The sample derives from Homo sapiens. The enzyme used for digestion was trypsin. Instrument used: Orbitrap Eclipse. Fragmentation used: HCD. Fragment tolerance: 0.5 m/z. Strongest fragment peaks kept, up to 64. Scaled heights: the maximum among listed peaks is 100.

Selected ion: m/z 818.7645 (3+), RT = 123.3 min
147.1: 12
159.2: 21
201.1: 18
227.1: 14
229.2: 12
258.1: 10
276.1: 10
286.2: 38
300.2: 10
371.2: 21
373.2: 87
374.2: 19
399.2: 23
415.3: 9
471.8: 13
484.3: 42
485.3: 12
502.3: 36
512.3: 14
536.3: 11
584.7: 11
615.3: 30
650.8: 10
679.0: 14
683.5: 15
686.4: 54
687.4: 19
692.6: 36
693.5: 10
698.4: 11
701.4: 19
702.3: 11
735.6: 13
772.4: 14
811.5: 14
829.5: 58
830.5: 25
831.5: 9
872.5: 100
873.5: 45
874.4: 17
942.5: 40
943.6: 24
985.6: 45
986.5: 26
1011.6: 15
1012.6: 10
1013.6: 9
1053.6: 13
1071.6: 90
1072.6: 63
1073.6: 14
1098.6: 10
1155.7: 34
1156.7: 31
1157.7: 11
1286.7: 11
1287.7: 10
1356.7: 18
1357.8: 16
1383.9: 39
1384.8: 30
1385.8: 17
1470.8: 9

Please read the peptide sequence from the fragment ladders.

Precursor: m/z 818.7645; charge: 3+; neutral mass: 2453.272 Da.

From the C-terminus, the y series, with water plus one proton (19.018) as its origin:
y1 147.1: +128.1 = K/Q
y2 276.1: +129.0 = E
y3 373.2: +97.1 = P
y4 502.3: +129.1 = E
y5 615.3: +113.0 = L/I
y6 686.4: +71.1 = A
y7 872.5: +186.1 = W
y8 985.6: +113.1 = L/I
y9 1098.6: +113.0 = L/I
y10 1155.7: +57.1 = G
y11 1286.7: +131.0 = M
y12 1383.9: +97.2 = P
Between the last y ion and the whole peptide (MH+): 1070.4 = an unread stretch

b series | from N-terminus | start H+ (1.007):
b ion 701.4: +700.4 = an unread stretch
b ion 772.4: +71.0 = A
b ion 829.5: +57.1 = G
b ion 942.5: +113.0 = L/I
b ion 1071.6: +129.1 = E
b ion 1356.7: +285.1 = maybe E + R, or V + W; order not shown

Reading, N- to C-terminus: [700.4 Da]AGLEPMGLLWALEPE(K/Q) (unresolved stretches are given as masses). Each L may be isoleucine.

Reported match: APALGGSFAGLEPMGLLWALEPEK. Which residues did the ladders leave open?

700.4 Da is APALGGSF, whose residues add up to 700.354.
Its calculated mass is 2453.266 Da, and the precursor gives 2453.272.

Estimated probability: 98%
Ion assignments: 147.1 (y1), 159.2 (imm(W)), 258.1 (y2-18), 276.1 (y2), 373.2 (y3), 374.2 (y3 13C), 415.3 (b10^2+), 471.8 (b11^2+), 484.3 (y4-18), 502.3 (y4), 536.3 (b7-18 or b12^2+), 584.7 (b13^2+), 615.3 (y5), 650.8 (b14^2+), 679.0 (b15^2+), 683.5 (b8-18 or y12-18^2+), 686.4 (y6), 687.4 (y6 13C), 692.6 (y12^2+), 701.4 (b8), 702.3 (b8 13C), 735.6 (b16^2+), 772.4 (b9), 811.5 (b10-18), 829.5 (b10), 830.5 (b10 13C), 872.5 (y7), 873.5 (y7 13C), 942.5 (b11), 943.6 (b11 13C), 985.6 (y8), 986.5 (y8 13C), 1053.6 (b12-18), 1071.6 (b12), 1072.6 (b12 13C), 1098.6 (y9), 1155.7 (y10), 1156.7 (y10 13C), 1286.7 (y11), 1287.7 (y11 13C), 1356.7 (b15), 1357.8 (b15 13C), 1383.9 (y12), 1384.8 (y12 13C)